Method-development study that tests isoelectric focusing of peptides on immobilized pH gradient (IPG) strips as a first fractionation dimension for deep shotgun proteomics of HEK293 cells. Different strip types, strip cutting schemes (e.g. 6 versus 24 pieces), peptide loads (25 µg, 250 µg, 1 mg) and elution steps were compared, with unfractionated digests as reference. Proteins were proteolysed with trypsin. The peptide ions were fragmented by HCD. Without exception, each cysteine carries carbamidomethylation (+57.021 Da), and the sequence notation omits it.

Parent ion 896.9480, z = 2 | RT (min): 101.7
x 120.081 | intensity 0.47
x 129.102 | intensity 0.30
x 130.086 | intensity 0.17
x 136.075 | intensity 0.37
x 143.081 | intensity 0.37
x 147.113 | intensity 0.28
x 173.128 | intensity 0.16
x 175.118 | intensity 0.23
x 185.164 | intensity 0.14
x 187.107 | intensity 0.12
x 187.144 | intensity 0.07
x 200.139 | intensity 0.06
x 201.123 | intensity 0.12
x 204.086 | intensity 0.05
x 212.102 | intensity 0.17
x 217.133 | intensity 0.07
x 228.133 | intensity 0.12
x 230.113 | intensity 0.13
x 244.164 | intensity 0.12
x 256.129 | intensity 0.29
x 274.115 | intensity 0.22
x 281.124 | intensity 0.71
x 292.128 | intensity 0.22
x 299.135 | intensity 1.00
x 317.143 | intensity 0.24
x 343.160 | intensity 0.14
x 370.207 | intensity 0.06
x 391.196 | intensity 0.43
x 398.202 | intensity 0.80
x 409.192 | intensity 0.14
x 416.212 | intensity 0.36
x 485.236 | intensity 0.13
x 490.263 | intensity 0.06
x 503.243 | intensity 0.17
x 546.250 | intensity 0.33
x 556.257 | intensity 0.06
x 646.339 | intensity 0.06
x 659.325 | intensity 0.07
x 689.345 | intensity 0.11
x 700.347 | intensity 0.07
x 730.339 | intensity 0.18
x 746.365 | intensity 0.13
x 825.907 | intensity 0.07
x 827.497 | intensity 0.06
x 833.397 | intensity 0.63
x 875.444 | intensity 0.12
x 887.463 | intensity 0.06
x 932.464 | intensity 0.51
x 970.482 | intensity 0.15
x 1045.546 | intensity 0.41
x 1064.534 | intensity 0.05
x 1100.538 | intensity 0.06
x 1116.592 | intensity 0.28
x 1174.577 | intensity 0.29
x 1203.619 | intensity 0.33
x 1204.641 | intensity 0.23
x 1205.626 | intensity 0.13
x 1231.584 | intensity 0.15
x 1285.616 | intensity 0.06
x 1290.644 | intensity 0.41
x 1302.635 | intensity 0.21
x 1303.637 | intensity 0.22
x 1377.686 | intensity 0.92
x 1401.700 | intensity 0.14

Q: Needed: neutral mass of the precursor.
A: 1791.881 Da, which is the difference m/z − 1.00728 multiplied by 2.

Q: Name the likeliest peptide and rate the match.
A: [+43.0058]-VSSVSSSALVSSLHMMK [almost certain]

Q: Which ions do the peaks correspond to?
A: 129.102 y1-H2O, 130.086 y1-NH3, 143.081 b1, 147.113 y1, 173.128 internal SL-CO, 187.107 internal SV, 201.123 internal SL, 212.102 b2-H2O, 230.113 b2, 299.135 b3-H2O, 317.143 b3, 398.202 b4-H2O, 409.192 y3, 416.212 b4, 485.236 b5-H2O, 503.243 b5, 546.250 y4, 659.325 y5, 689.345 y13^2, 730.339 b8-H2O, 746.365 y6, 825.907 y16^2, 833.397 y7, 932.464 y8, 1045.546 y9, 1116.592 y10, 1203.619 y11, 1290.644 y12, 1377.686 y13